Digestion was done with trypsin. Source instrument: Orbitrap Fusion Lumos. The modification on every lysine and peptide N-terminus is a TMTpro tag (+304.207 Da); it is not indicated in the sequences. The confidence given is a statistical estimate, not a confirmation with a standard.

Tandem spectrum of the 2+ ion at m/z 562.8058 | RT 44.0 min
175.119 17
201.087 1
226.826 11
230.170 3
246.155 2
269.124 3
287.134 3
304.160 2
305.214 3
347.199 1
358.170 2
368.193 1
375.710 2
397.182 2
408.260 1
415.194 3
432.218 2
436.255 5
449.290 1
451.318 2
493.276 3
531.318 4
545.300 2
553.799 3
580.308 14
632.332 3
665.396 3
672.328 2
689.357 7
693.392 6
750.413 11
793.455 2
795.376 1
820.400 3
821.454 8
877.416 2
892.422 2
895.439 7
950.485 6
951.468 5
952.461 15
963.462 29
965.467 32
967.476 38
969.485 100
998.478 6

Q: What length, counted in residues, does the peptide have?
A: It contains 8 residues.

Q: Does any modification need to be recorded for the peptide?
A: Modifications to report: none.

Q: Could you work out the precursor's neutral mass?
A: Applying (m/z − 1.00728) × 2 yields 1123.597 Da.

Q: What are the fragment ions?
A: 175.119 -> y_1 +R; 304.160 -> y_2 +E; 432.218 -> y_4 +GA; 545.300 -> y_5 +I; 632.332 -> y_6 +S; 689.357 -> y_7 +G; 436.255 -> b_1 +M; 493.276 -> b_2 +G; 580.308 -> b_3 +S; 693.392 -> b_4 +I; 750.413 -> b_5 +G; 821.454 -> b_6 +A; 950.485 -> b_7 +E; 287.134 -> y_2-17; 358.170 -> y_3-17; 415.194 -> y_4-17; 672.328 -> y_7-17; 408.260 -> a_1; 665.396 -> a_4; 793.455 -> a_6; 553.799 -> precursor-18^2+; 305.214 -> intact tag

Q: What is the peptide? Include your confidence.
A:
- MGSIGAER (very high)

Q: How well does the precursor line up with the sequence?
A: Taking 562.8063 as the calculated m/z, the error equals -0.9 ppm.

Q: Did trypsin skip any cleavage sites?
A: Count: 0.

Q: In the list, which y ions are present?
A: y1, y2, y4, y5, y6 and y7.

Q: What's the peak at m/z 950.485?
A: Ion: b_7. m/z: 950.485. Corresponds to the first 7 residues (MGSIGAE), charge 1+.